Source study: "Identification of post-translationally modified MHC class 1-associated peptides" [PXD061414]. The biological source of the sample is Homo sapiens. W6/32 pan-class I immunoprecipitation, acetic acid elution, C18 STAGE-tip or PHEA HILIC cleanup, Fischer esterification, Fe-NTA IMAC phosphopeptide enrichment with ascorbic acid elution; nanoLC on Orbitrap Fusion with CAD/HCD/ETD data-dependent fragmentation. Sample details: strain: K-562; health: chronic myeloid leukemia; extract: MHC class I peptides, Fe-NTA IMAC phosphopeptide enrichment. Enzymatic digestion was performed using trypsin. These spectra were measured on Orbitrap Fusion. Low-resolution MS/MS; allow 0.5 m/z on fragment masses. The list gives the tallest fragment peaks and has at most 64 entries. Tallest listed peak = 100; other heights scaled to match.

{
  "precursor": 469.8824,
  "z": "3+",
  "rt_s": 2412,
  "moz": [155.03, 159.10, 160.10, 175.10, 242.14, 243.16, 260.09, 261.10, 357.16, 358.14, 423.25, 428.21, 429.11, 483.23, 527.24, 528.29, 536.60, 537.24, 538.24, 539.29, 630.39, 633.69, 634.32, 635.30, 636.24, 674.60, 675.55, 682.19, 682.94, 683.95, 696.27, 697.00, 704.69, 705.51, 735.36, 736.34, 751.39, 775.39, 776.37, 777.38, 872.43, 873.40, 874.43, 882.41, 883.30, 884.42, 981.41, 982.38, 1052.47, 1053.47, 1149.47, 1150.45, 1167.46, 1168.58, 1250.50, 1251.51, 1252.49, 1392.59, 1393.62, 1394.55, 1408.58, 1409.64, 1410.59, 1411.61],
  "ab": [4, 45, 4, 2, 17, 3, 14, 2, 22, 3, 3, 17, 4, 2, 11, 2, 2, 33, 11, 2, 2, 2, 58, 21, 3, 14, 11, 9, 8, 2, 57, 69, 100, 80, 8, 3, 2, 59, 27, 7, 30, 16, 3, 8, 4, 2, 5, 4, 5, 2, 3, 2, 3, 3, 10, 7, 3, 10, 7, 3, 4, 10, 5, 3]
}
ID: no reliable match